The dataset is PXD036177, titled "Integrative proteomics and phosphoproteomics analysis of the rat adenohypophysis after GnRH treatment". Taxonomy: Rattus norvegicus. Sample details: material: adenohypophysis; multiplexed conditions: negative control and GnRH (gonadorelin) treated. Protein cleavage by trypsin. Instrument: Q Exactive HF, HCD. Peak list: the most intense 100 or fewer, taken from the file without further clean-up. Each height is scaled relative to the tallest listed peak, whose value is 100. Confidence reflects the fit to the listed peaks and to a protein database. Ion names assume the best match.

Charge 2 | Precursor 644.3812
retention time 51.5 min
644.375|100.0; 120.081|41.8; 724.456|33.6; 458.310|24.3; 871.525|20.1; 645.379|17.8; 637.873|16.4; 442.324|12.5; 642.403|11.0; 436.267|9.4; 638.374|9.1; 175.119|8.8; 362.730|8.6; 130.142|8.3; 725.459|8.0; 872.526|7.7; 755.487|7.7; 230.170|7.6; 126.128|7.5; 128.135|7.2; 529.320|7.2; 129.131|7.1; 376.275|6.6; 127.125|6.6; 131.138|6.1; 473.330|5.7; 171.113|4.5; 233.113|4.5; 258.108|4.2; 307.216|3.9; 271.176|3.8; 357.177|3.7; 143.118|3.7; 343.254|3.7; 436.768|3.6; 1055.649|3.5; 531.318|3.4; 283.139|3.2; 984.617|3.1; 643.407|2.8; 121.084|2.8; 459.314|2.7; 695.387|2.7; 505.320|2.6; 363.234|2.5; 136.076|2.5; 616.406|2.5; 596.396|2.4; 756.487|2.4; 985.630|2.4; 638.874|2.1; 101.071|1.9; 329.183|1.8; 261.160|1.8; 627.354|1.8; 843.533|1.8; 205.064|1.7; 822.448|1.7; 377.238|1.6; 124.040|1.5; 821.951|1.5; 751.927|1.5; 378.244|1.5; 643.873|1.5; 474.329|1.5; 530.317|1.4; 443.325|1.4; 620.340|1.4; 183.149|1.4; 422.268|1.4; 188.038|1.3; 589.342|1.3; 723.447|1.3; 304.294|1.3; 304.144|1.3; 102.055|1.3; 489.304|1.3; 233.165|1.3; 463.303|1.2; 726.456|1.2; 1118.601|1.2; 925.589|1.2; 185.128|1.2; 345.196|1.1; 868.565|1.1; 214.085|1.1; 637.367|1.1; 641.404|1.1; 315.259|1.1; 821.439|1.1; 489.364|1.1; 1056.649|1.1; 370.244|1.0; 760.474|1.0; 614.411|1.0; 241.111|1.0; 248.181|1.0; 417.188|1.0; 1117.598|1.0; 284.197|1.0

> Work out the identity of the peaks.
233.113: y2
343.254: b1
442.324: b2
596.396: b4
724.456: b5
871.525: b6
984.617: b7
1055.649: b8
315.259: a1
843.533: a6
644.375: p++
283.139: int PGQ
284.197: int LAV
101.071: imm Q
120.081: imm F
230.170: cleaved tag
126.128: reporter
127.125: reporter
128.135: reporter
129.131: reporter
130.142: reporter
131.138: reporter
121.084: imm F isotope
443.325: b2 isotope
725.459: b5 isotope
726.456: b5 2nd isotope
872.526: b6 isotope
1056.649: b8 isotope

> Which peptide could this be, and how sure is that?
{"(+229.16)-IVPGQFLAVD": 0.99}

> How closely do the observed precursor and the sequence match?
Computed m/z 644.3791, giving +3.2 ppm error.

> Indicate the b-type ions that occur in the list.
b1, b2, b4, b5, b6, b7 and b8.

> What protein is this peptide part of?
Splicing factor 3B subunit 3 (Sf3b3, E9PT66), residues 115 to 124.